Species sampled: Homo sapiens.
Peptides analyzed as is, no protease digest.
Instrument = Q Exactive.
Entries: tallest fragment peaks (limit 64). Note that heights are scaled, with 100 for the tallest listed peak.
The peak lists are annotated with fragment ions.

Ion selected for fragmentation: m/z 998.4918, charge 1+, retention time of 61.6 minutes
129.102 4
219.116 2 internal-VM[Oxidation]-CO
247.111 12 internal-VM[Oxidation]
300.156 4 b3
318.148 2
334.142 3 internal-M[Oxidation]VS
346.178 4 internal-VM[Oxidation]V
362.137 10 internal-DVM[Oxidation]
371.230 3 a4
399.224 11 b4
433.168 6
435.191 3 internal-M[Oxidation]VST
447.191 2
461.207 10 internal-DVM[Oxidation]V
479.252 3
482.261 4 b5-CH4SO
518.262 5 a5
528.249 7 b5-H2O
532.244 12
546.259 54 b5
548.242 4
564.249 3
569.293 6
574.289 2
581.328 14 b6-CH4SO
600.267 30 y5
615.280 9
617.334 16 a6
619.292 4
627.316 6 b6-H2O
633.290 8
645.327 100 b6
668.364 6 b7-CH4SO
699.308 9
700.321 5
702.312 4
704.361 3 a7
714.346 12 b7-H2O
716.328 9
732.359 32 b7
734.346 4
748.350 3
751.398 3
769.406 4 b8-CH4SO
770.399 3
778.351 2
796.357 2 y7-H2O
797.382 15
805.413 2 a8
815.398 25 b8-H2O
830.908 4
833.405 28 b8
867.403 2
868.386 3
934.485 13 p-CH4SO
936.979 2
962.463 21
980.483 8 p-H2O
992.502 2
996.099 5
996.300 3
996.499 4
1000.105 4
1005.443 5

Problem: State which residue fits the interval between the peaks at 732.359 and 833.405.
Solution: Measured gap 101.046 versus residue mass 101.048: a match to threonine (T).

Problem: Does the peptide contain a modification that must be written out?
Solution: Yes, the peptide has oxidation on M5.

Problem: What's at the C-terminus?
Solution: F, that is, phenylalanine.

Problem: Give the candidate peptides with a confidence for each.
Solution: ALDVM[Oxidation]VSTF
Probability: 99%

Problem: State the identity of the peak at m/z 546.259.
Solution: m/z 546.259: b5, the first 5 residues (ALDVM), charge 1+.